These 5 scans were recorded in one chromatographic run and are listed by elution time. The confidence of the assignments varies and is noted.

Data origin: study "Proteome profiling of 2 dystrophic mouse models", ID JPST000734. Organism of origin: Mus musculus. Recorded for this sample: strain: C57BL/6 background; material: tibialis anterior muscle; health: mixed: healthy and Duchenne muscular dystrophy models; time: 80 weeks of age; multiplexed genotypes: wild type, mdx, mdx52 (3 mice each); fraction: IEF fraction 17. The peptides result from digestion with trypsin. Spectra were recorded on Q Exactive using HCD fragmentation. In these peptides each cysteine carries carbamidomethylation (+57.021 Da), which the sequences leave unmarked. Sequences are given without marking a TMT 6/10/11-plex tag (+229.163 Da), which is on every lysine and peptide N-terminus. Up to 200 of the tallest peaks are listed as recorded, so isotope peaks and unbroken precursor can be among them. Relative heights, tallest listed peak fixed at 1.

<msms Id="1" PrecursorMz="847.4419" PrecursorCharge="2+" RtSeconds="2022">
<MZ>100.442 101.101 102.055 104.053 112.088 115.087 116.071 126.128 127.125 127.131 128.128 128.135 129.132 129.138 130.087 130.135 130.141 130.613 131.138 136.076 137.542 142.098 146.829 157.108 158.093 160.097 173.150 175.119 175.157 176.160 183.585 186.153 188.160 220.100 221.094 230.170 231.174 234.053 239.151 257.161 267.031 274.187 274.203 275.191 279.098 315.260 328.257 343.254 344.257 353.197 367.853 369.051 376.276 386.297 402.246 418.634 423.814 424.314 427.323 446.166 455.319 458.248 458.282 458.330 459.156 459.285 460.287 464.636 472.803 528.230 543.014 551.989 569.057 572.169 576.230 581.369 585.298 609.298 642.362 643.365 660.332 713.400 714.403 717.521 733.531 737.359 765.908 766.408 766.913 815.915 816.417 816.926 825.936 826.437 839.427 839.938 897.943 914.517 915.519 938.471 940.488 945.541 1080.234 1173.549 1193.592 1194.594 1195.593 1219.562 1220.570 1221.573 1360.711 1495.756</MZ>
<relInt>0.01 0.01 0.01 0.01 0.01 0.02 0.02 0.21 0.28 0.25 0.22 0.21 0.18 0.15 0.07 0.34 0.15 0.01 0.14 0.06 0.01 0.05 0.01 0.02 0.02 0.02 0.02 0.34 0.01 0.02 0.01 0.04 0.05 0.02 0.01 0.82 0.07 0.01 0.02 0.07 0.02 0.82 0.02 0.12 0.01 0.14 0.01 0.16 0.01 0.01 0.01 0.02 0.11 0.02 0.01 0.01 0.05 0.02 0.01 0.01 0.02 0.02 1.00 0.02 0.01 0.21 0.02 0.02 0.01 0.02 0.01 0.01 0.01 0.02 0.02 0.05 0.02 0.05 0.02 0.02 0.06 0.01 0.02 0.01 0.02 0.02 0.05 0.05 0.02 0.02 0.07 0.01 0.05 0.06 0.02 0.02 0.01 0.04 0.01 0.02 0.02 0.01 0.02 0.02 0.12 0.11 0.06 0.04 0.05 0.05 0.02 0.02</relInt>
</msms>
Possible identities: {"IDPSASRQ[Deamidated]GYDVR": "probable, 85%", "IDPSASRQGYDVR selected as M+1": "outside chance, 5%"}
A deamidated peptide is hard to tell from a heavier isotope of the unmodified one.
Elemental formula: C69[13C]4H117N20[15N]O25
Precursor mass error: +3.4 ppm
Residues whose order the peaks leave open: P3-S4, S6-Q8, G9-D11
Matched peaks for the first candidate:
| m/z | ion |
|---|---|
| 175.119 | y1 |
| 274.187 | y2 |
| 609.298 | y5 |
| 343.254 | b1 |
| 458.282 | b2 |
| 642.362 | b4 |
| 713.400 | b5 |
| 157.108 | y1-H2O |
| 158.093 | y1-NH3 |
| 257.161 | y2-NH3 |
| 1219.562 | y11-NH3 |
| 315.260 | a1 |
| 221.094 | int GY |
| 279.098 | int YD |
| 112.088 | imm. R-NH3 |
| 136.076 | imm. Y |
| 230.170 | intact tag |
| 126.128 | reporter |
| 127.125 | reporter |
| 127.131 | reporter |
| 128.128 | reporter |
| 128.135 | reporter |
| 129.132 | reporter |
| 129.138 | reporter |
| 130.135 | reporter |
| 130.141 | reporter |
| 131.138 | reporter |
| 231.174 | intact tag 13C |
| 275.191 | y2 13C |
| 344.257 | b1 13C |
| 459.285 | b2 13C |
| 460.287 | b2 13C2 |
| 643.365 | b4 13C |
| 1220.570 | y11-NH3 13C |
| 1221.573 | y11-NH3 13C2 |

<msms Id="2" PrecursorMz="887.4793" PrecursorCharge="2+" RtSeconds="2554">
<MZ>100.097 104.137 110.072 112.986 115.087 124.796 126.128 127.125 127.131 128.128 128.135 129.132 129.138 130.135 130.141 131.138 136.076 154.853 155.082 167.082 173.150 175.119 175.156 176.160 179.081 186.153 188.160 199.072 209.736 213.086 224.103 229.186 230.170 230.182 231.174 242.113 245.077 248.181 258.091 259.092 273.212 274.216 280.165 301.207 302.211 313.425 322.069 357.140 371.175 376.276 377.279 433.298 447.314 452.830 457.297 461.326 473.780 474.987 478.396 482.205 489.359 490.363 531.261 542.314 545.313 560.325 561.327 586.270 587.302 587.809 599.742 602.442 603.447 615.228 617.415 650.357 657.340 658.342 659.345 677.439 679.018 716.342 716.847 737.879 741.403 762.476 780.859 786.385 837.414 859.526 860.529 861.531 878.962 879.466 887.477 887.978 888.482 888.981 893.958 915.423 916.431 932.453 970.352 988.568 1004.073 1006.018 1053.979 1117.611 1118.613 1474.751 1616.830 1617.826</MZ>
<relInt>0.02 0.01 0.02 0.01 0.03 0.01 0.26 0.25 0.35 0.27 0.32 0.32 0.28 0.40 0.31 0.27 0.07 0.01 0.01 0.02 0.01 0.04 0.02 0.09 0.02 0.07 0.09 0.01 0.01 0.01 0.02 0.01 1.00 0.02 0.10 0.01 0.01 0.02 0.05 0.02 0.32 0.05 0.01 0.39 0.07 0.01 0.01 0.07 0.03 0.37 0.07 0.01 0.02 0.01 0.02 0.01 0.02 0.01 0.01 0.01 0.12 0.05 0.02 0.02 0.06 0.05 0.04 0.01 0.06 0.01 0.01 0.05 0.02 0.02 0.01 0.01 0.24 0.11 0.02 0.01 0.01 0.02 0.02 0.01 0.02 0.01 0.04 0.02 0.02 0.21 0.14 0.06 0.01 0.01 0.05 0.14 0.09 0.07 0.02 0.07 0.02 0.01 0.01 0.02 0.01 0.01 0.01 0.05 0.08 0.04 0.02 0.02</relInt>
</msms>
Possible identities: {"APSGN[Deamidated]EEPCLLK": "secure, 99%"}
Elemental formula: C71[13C]8H130N16[15N]2O25S
Precursor mass error: +3.2 ppm
Residues whose order the peaks leave open: P2-G4
Matched peaks:
| m/z | ion |
|---|---|
| 376.276 | y1 |
| 489.359 | y2 |
| 602.442 | y3 |
| 762.476 | y4 |
| 859.526 | y5 |
| 988.568 | y6 |
| 1117.611 | y7 |
| 301.207 | b1 |
| 542.314 | b4 |
| 657.340 | b5 |
| 786.385 | b6 |
| 915.423 | b7 |
| 273.212 | a1 |
| 457.297 | a3 |
| 878.962 | precursor-NH3++ |
| 887.477 | precursor++ |
| 224.103 | int PSG-H2O |
| 242.113 | int PSG |
| 245.077 | int N[Deamidated]E |
| 258.091 | int PC |
| 259.092 | int EE |
| 357.140 | int PSGN[Deamidated] |
| 371.175 | int PCL |
| 615.228 | int PSGN[Deamidated]EE |
| 230.170 | intact tag |
| 126.128 | reporter |
| 127.125 | reporter |
| 127.131 | reporter |
| 128.128 | reporter |
| 128.135 | reporter |
| 129.132 | reporter |
| 129.138 | reporter |
| 130.135 | reporter |
| 130.141 | reporter |
| 131.138 | reporter |
| 231.174 | intact tag 13C |
| 274.216 | a1 13C |
| 302.211 | b1 13C |
| 377.279 | y1 13C |
| 490.363 | y2 13C |
| 603.447 | y3 13C |
| 658.342 | b5 13C |
| 659.345 | b5 13C2 |
| 860.529 | y5 13C |
| 861.531 | y5 13C2 |
| 879.466 | precursor-NH3++ 13C |
| 916.431 | b7 13C |

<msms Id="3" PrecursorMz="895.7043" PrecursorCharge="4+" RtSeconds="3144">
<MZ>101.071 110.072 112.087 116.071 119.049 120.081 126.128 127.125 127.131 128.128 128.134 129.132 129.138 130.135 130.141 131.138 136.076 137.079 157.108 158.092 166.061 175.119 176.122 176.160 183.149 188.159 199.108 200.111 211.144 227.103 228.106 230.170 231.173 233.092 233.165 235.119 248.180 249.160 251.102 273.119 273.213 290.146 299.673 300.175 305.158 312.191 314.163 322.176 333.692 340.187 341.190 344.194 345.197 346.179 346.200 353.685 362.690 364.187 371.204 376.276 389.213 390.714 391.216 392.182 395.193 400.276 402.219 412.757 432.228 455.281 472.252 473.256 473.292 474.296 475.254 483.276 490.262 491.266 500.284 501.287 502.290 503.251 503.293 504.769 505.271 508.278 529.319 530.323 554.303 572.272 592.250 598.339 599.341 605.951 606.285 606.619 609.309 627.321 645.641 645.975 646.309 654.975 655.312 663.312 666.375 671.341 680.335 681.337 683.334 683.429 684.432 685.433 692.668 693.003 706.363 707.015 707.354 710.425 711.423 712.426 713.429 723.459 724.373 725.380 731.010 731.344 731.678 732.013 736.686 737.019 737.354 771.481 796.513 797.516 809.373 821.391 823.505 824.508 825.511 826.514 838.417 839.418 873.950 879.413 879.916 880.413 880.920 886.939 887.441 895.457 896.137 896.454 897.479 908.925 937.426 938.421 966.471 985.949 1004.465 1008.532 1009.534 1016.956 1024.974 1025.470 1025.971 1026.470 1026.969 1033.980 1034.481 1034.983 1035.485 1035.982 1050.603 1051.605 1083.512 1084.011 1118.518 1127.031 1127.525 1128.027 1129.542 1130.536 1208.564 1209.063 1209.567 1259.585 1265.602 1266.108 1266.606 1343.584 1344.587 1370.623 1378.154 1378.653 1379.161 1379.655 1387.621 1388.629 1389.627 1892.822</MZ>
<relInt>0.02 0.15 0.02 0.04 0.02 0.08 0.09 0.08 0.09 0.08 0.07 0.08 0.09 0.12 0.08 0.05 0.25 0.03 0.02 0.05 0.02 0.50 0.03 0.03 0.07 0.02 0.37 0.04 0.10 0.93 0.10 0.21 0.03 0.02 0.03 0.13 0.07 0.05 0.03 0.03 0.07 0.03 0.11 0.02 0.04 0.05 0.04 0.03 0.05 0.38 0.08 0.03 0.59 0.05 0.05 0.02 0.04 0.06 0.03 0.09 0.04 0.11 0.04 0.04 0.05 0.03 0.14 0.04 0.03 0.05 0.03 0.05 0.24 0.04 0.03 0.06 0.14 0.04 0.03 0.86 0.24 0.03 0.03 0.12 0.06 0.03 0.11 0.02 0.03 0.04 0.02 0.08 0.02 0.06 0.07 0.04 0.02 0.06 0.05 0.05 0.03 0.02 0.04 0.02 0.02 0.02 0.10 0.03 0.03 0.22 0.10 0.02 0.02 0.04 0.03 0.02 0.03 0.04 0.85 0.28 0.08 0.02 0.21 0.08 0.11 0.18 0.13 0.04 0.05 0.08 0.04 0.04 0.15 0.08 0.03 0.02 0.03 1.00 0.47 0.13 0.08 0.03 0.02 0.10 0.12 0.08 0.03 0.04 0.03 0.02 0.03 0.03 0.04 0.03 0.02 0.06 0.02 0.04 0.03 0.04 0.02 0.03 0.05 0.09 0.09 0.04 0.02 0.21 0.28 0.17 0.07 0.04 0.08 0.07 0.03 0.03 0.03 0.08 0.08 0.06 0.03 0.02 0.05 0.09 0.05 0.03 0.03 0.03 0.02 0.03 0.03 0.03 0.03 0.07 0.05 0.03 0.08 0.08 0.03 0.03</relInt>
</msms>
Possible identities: {"N[Deamidated]GVPLLPELYSVPPDRVDEEYQNPHTVDR selected as M+1": "probable, 90%"}
Elemental formula: C156[13C]4H245N40[15N]O52
Residues whose order the peaks leave open: P7-E8, P13-D15, R16-D18
Matched peaks:
| m/z | ion |
|---|---|
| 175.119 | y1 |
| 290.146 | y2 |
| 389.213 | y3 |
| 490.262 | y4 |
| 627.321 | y5 |
| 314.163 | y5++ |
| 724.373 | y6 |
| 362.690 | y6++ |
| 838.417 | y7 |
| 966.471 | y8 |
| 1129.542 | y9 |
| 1387.621 | y11 |
| 879.413 | y14++ |
| 1033.980 | y17++ |
| 1083.512 | y18++ |
| 1127.031 | y19++ |
| 1208.564 | y20++ |
| 1378.154 | y23++ |
| 345.197 | b1 |
| 402.219 | b2 |
| 501.287 | b3 |
| 598.339 | b4 |
| 711.423 | b5 |
| 824.508 | b6 |
| 1050.603 | b8 |
| 157.108 | y1-H2O |
| 158.092 | y1-NH3 |
| 273.119 | y2-NH3 |
| 371.204 | y3-H2O |
| 472.252 | y4-H2O |
| 609.309 | y5-H2O |
| 305.158 | y5-H2O++ |
| 706.363 | y6-H2O |
| 707.354 | y6-NH3 |
| 353.685 | y6-H2O++ |
| 821.391 | y7-NH3 |
| 1024.974 | y17-H2O++ |
| 1025.470 | y17-NH3++ |
| 1118.518 | y19-NH3++ |
| 483.276 | b3-H2O |
| 473.292 | a3 |
| 683.429 | a5 |
| 796.513 | a6 |
| 895.457 | precursor++++ |
| 183.149 | int PL-CO |
| 199.108 | int PE-CO |
| 211.144 | int PL |
| 227.103 | int PE |
| 233.092 | int YS-H2O |
| 235.119 | int PH |
| 251.102 | int YS |
| 322.176 | int LPE-H2O |
| 340.187 | int LPE |
| 346.179 | int LYS-H2O |
| 364.187 | int LYS |
| 503.251 | int PELY |
| 680.335 | int PPDRVD |
| 101.071 | imm. Q |
| 110.072 | imm. H |
| 112.087 | imm. R-NH3 |
| 136.076 | imm. Y |
| 230.170 | intact tag |
| 126.128 | reporter |
| 127.125 | reporter |
| 127.131 | reporter |
| 128.128 | reporter |
| 128.134 | reporter |
| 129.132 | reporter |
| 129.138 | reporter |
| 130.135 | reporter |
| 130.141 | reporter |
| 131.138 | reporter |
| 137.079 | imm. Y 13C |
| 176.122 | y1 13C |
| 200.111 | int PE-CO 13C |
| 228.106 | int PE 13C |
| 231.173 | intact tag 13C |
| 341.190 | int LPE 13C |
| 346.200 | b1 13C |
| 474.296 | a3 13C |
| 491.266 | y4 13C |
| 502.290 | b3 13C |
| 503.293 | b3 13C2 |
| 599.341 | b4 13C |
| 681.337 | int PPDRVD 13C |
| 684.432 | a5 13C |
| 685.433 | a5 13C2 |
| 712.426 | b5 13C |
| 713.429 | b5 13C2 |
| 725.380 | y6 13C |
| 797.516 | a6 13C |
| 825.511 | b6 13C |
| 826.514 | b6 13C2 |
| 839.418 | y7 13C |
| 879.916 | y14++ 13C |
| 880.413 | y14++ 13C2 |
| 880.920 | y14++ 13C3 |
| 1025.971 | y17-NH3++ 13C |
| 1026.470 | y17-NH3++ 13C2 |
| 1026.969 | y17-NH3++ 13C3 |
| 1034.481 | y17++ 13C |
| 1034.983 | y17++ 13C2 |
| 1035.485 | y17++ 13C3 |
| 1051.605 | b8 13C |
| 1084.011 | y18++ 13C |
| 1127.525 | y19++ 13C |
| 1128.027 | y19++ 13C2 |
| 1130.536 | y9 13C |
| 1209.063 | y20++ 13C |
| 1209.567 | y20++ 13C2 |
| 1378.653 | y23++ 13C |
| 1379.161 | y23++ 13C2 |
| 1379.655 | y23++ 13C3 |
| 1388.629 | y11 13C |
| 1389.627 | y11 13C2 |

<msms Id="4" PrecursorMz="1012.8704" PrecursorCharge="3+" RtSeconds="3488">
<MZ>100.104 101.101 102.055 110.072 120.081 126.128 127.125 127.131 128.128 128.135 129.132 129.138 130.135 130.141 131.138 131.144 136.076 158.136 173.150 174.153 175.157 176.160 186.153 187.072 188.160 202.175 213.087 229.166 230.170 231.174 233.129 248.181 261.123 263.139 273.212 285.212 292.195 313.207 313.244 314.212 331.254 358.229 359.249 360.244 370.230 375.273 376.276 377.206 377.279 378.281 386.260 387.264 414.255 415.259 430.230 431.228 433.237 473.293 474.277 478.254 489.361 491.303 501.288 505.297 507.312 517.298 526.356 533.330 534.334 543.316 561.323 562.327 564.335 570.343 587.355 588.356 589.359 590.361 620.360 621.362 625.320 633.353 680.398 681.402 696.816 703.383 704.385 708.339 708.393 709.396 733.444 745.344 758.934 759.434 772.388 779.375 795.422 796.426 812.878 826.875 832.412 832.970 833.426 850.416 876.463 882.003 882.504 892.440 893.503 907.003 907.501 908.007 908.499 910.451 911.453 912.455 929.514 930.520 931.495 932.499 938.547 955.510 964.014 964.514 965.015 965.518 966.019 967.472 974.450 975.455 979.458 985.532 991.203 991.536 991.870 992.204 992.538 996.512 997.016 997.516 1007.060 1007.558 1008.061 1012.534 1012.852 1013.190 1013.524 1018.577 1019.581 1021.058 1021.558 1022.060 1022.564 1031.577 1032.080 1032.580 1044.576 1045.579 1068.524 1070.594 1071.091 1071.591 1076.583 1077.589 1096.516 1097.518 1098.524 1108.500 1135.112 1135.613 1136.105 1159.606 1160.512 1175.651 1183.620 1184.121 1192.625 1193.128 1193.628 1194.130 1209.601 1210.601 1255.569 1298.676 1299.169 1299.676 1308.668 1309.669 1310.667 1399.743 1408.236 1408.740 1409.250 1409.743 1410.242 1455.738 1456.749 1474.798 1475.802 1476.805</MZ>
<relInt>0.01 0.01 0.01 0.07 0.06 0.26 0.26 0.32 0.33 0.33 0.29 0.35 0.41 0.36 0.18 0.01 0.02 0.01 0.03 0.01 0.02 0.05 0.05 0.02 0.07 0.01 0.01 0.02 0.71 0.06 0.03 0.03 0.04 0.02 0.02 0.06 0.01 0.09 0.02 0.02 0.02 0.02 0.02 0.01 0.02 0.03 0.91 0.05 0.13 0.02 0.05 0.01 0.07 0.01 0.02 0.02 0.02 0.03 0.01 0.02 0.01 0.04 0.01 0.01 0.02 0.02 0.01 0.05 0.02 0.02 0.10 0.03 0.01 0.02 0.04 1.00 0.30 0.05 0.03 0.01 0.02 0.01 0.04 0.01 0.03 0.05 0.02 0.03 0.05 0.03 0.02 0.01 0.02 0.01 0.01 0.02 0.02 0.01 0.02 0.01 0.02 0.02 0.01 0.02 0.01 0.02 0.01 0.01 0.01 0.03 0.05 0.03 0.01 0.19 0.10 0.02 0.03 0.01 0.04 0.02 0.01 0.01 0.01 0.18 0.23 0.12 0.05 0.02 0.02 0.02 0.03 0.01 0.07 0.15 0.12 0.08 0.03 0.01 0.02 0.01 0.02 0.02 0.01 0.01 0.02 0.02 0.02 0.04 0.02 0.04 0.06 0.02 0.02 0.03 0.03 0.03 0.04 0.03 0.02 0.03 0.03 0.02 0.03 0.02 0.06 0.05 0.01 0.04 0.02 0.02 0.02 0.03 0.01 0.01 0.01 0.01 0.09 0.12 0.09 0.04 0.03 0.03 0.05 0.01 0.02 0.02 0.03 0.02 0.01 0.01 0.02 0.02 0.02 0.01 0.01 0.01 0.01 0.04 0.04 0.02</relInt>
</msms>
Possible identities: {"M[Oxidation]TFFSDGELVFKDIVEDPDK selected as M+1": "secure, 99%"}
Elemental formula: C130[13C]12H218N25[15N]3O42S
Residues whose order the peaks leave open: S5-D6, G7-E8, V10-F11, V15-E16
Matched peaks:
| m/z | ion |
|---|---|
| 376.276 | y1 |
| 491.303 | y2 |
| 588.356 | y3 |
| 703.383 | y4 |
| 931.495 | y6 |
| 1044.576 | y7 |
| 1159.606 | y8 |
| 758.934 | y9++ |
| 882.003 | y11++ |
| 938.547 | y12++ |
| 1031.577 | y14++ |
| 377.206 | b1 |
| 478.254 | b2 |
| 625.320 | b3 |
| 772.388 | b4 |
| 974.450 | b6 |
| 1160.512 | b8 |
| 996.512 | b13++ |
| 359.249 | y1-NH3 |
| 473.293 | y2-H2O |
| 474.277 | y2-NH3 |
| 570.343 | y3-H2O |
| 414.255 | b2-CH4SO |
| 561.323 | b3-CH4SO |
| 708.393 | b4-CH4SO |
| 795.422 | b5-CH4SO |
| 910.451 | b6-CH4SO |
| 967.472 | b7-CH4SO |
| 1096.516 | b8-CH4SO |
| 1209.601 | b9-CH4SO |
| 1308.668 | b10-CH4SO |
| 1455.738 | b11-CH4SO |
| 991.203 | precursor-CH4SO+++ |
| 1012.534 | precursor+++ |
| 187.072 | int GE |
| 213.087 | int DP |
| 620.360 | int FKD |
| 733.444 | int FKDI |
| 102.055 | imm. E |
| 120.081 | imm. F |
| 230.170 | intact tag |
| 126.128 | reporter |
| 127.125 | reporter |
| 127.131 | reporter |
| 128.128 | reporter |
| 128.135 | reporter |
| 129.132 | reporter |
| 129.138 | reporter |
| 130.135 | reporter |
| 130.141 | reporter |
| 131.138 | reporter |
| 131.144 | reporter |
| 231.174 | intact tag 13C |
| 377.279 | y1 13C |
| 378.281 | y1 13C2 |
| 415.259 | b2-CH4SO 13C |
| 562.327 | b3-CH4SO 13C |
| 589.359 | y3 13C |
| 590.361 | y3 13C2 |
| 621.362 | int FKD 13C |
| 704.385 | y4 13C |
| 709.396 | b4-CH4SO 13C |
| 759.434 | y9++ 13C |
| 796.426 | b5-CH4SO 13C |
| 882.504 | y11++ 13C |
| 911.453 | b6-CH4SO 13C |
| 912.455 | b6-CH4SO 13C2 |
| 932.499 | y6 13C |
| 975.455 | b6 13C |
| 991.536 | precursor-CH4SO+++ 13C |
| 991.870 | precursor-CH4SO+++ 13C2 |
| 992.204 | precursor-CH4SO+++ 13C3 |
| 997.016 | b13++ 13C |
| 997.516 | b13++ 13C2 |
| 1032.080 | y14++ 13C |
| 1032.580 | y14++ 13C2 |
| 1045.579 | y7 13C |
| 1097.518 | b8-CH4SO 13C |
| 1098.524 | b8-CH4SO 13C2 |
| 1210.601 | b9-CH4SO 13C |
| 1309.669 | b10-CH4SO 13C |
| 1310.667 | b10-CH4SO 13C2 |
| 1456.749 | b11-CH4SO 13C |

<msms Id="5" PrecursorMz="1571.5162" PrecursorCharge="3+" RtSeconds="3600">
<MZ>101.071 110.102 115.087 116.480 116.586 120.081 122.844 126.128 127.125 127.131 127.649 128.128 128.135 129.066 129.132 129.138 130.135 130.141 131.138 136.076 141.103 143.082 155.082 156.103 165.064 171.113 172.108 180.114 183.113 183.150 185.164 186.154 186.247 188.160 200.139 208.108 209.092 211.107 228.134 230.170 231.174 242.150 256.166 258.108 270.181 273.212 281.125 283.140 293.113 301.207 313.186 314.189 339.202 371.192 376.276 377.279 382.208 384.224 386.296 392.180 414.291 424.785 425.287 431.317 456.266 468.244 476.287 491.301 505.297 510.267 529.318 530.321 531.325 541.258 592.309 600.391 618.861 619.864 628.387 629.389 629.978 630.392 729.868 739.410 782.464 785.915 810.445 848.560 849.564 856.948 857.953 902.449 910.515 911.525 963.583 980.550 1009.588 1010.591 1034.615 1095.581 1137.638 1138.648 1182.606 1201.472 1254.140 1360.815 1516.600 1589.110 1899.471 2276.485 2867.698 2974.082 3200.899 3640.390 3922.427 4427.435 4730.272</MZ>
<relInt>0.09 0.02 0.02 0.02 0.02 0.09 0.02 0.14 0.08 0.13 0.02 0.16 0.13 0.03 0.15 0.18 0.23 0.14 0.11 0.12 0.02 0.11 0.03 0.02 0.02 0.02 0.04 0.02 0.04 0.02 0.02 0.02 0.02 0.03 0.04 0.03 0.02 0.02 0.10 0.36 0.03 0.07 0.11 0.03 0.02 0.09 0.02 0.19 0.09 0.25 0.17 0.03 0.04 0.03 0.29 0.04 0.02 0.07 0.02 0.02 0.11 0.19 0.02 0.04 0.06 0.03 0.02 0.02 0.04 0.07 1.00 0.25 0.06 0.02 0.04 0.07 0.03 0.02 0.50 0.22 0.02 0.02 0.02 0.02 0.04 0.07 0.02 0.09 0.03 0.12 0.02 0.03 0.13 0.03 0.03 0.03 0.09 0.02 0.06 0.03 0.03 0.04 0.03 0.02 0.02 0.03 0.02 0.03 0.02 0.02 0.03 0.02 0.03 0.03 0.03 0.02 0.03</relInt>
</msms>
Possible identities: {"AIDVPGQVQVYELQPSNLEAEQPLQEIMGAVVADKDK selected as M+3": "uncertain, 40%", "AIDVPGQVQVYELQPSN[Deamidated]LEAEQPLQEIMGAVVADKDK selected as M+2": "outside chance, 25%", "AIDVPGQVQVYELQPSNLEAEQPLQ[Deamidated]EIMGAVVADKDK selected as M+2": "outside chance, 5%", "AIDVPGQVQVYELQ[Deamidated]PSNLEAEQPLQEIMGAVVADKDK selected as M+2": "outside chance, 5%"}
A deamidated peptide is hard to tell from a heavier isotope of the unmodified one.
Matched peaks for the first candidate:
| m/z | ion |
|---|---|
| 376.276 | y1 |
| 491.301 | y2 |
| 848.560 | y3 |
| 424.785 | y3++ |
| 963.583 | y4 |
| 1034.615 | y5 |
| 1360.815 | y9 |
| 301.207 | b1 |
| 414.291 | b2 |
| 529.318 | b3 |
| 628.387 | b4 |
| 782.464 | b6 |
| 910.515 | b7 |
| 1009.588 | b8 |
| 1137.638 | b9 |
| 273.212 | a1 |
| 386.296 | a2 |
| 600.391 | a4 |
| 129.066 | int GA |
| 155.082 | int PG |
| 171.113 | int AV |
| 200.139 | int QV-CO |
| 228.134 | int QV |
| 242.150 | int LQ |
| 258.108 | int EQ |
| 270.181 | int AVV |
| 283.140 | int PGQ |
| 293.113 | int YE |
| 339.202 | int LQP |
| 371.192 | int ELQ |
| 382.208 | int VPGQ |
| 392.180 | int VYE |
| 468.244 | int ELQP |
| 510.267 | int PGQVQ |
| 541.258 | int PSNLE |
| 101.071 | imm. Q |
| 136.076 | imm. Y |
| 230.170 | intact tag |
| 126.128 | reporter |
| 127.125 | reporter |
| 127.131 | reporter |
| 128.128 | reporter |
| 128.135 | reporter |
| 129.132 | reporter |
| 129.138 | reporter |
| 130.135 | reporter |
| 130.141 | reporter |
| 131.138 | reporter |
| 231.174 | intact tag 13C |
| 377.279 | y1 13C |
| 425.287 | y3++ 13C |
| 530.321 | b3 13C |
| 531.325 | b3 13C2 |
| 629.389 | b4 13C |
| 630.392 | b4 13C2 |
| 849.564 | y3 13C |
| 911.525 | b7 13C |
| 1010.591 | b8 13C |
| 1138.648 | b9 13C |